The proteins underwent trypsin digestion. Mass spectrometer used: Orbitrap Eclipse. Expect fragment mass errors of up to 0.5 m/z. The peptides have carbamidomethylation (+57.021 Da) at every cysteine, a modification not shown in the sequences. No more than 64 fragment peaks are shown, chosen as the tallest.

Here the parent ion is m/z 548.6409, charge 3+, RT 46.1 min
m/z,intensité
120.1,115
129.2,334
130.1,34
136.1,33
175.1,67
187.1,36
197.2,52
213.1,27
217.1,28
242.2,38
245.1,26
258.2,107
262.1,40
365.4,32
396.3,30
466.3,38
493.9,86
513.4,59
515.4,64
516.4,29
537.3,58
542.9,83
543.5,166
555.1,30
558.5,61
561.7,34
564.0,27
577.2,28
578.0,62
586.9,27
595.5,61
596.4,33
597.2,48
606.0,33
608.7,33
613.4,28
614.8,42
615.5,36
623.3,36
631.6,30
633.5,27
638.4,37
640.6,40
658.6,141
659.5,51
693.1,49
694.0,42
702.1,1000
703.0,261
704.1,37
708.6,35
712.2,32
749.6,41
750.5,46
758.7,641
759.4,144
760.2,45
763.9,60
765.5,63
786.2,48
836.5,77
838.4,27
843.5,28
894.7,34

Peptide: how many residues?
Peptide length = 14 residues.

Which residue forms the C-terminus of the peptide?
It is arginine (R).

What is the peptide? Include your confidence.
KLSSLEQEVDAIRR (confidence 99%)

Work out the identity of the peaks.
175.1 is y1, 242.2 is b2, 258.2 is y4 2+, 493.9 is y8 2+, 515.4 is y4, 516.4 is y4 isotope, 542.9 is prec-H2O 3+, 658.6 is y11 2+ or b6, 702.1 is y12 2+, 758.7 is y13 2+